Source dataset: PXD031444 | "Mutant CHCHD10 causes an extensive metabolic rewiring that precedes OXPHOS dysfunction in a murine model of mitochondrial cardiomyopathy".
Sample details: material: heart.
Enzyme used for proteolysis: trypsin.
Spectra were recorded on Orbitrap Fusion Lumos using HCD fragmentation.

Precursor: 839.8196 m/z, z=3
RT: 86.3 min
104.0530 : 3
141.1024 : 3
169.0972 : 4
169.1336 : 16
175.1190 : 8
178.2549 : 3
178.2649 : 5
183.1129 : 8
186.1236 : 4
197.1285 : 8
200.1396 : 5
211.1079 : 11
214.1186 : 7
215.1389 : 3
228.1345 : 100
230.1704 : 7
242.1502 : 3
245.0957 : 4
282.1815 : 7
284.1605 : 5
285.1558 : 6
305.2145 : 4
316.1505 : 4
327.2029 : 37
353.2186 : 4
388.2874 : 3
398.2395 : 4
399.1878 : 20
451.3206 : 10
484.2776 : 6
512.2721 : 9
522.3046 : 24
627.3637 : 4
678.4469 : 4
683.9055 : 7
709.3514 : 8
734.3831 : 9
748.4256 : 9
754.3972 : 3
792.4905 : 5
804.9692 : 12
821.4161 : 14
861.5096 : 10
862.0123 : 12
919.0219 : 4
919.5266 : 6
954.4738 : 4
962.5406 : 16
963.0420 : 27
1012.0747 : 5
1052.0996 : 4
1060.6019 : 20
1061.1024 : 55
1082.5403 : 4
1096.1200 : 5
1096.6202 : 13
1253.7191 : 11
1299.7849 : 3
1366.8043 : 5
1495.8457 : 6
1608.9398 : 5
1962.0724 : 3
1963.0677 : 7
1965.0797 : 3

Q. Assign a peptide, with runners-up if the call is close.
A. {"LNVAPVSDIIEIK[+304.2071]SPDTFVR": 0.90}

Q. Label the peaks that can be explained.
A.
y1: 175.1190
y4: 522.3046
y6: 734.3831
y7: 821.4161
y8: 1253.7191
y8(2+): 627.3637
y9: 1366.8043
y9(2+): 683.9055
y10: 1495.8457
y10(2+): 748.4256
y11: 1608.9398
y11(2+): 804.9692
y12(2+): 861.5096
y13(2+): 919.0219
y14(2+): 962.5406
y15(2+): 1012.0747
y16(2+): 1060.6019
y17(2+): 1096.1200
b2: 228.1345
b3: 327.2029
b4: 398.2395
b2-17: 211.1079
a2: 200.1396
internal AP-28: 141.1024
internal AP: 169.0972
internal PV-28: 169.1336
internal NV-28: 186.1236
internal PV: 197.1285
internal NV: 214.1186
internal PVS: 284.1605
internal NVA: 285.1558
internal SDI: 316.1505
internal PVSD: 399.1878
internal PVSDI: 512.2721
cleaved tag: 305.2145
y12(2+) isotope: 862.0123
y13(2+) isotope: 919.5266
y14(2+) isotope: 963.0420
y17(2+) isotope: 1096.6202

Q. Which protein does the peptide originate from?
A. Electron transfer flavoprotein subunit alpha, mitochondrial (Etfa, Q99LC5), residues 127 to 146.

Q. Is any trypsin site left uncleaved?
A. Yes; the enzyme missed 1, after K13.

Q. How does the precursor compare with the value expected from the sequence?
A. The m/z should be 839.8131 in theory, so the error is +7.7 ppm.